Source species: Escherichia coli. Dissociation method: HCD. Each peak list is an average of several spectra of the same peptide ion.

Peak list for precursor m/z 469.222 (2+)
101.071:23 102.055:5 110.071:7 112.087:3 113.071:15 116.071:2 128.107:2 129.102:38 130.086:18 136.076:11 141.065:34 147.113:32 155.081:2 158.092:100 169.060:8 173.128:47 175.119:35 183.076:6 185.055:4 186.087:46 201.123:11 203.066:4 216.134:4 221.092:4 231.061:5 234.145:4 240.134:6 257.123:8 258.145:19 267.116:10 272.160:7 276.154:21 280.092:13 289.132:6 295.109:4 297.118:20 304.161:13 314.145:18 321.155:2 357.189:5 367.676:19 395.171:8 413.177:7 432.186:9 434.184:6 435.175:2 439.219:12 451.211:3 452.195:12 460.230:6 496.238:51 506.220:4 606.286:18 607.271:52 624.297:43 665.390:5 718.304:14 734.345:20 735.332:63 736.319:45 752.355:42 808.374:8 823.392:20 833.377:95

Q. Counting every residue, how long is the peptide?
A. It contains 8 residues.

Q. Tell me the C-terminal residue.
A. That is lysine (K).

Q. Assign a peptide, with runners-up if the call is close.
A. NAQQGYEK
Assignment confidence: 99%

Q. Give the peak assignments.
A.
Imm-Q	101.071
Imm-E	102.055
y1-H2O	129.102
y1-NH3	130.086
Imm-Y	136.076
y1	147.113
a2	158.092
b2-NH3	169.060
b2	186.087
internal GY	221.092
internal QQ	257.123
y2-H2O	258.145
y2	276.154
b3-NH3	297.118
b3	314.145
y6-H2O²⁺	367.676
y3	439.219
y4	496.238
y5-H2O	606.286
y5-NH3	607.271
y5	624.297
y6-H2O	734.345
y6-NH3	735.332
y6	752.355
y7	823.392

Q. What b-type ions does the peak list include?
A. b2 and b3.